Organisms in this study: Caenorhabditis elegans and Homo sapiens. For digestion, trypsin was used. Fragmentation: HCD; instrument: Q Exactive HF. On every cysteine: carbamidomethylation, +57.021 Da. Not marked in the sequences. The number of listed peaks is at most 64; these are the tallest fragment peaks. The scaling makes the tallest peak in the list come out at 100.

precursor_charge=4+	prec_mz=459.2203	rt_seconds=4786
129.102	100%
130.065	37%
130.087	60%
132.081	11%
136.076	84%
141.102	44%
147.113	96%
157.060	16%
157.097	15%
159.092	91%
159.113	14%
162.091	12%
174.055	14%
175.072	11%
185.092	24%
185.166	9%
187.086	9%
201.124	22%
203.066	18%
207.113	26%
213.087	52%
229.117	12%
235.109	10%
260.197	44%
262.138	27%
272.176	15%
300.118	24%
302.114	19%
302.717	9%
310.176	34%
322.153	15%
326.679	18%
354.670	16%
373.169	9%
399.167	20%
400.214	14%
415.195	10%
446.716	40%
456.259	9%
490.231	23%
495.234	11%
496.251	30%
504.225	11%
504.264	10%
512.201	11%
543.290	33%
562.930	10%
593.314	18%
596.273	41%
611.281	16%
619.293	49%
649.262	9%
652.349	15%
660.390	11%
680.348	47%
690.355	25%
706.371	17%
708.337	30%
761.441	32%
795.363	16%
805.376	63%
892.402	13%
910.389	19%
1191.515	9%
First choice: FSDALRHPDSPDWYK (99%)
Modifications: none
Chemical formula: C84H116N22O25
Monoisotopic mass: 1832.8482 Da
Explained intensity: 44%
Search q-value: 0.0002
Source protein: Cytochrome oxidase c subunit VIb (cox-6b, Q9BL34)
Residues: 22-36
Taxon: Caenorhabditis elegans
Observed mass: 1832.852 Da
Labelled peaks: 129.102 -> y_1-H2O; 130.087 -> y_1-NH3; 136.076 -> imm(Y); 147.113 -> y_1; 159.092 -> imm(W); 207.113 -> a_2; 235.109 -> b_2; 300.118 -> internal PDS; 310.176 -> y_2; 354.670 -> y_5^2; 399.167 -> internal PDW; 456.259 -> internal DALR; 496.251 -> y_3; 504.225 -> y_8^2; 512.201 -> internal PDSPD; 562.930 -> y_14^3; 611.281 -> y_4; 690.355 -> b_6; 708.337 -> y_5; 795.363 -> y_6; 910.389 -> y_7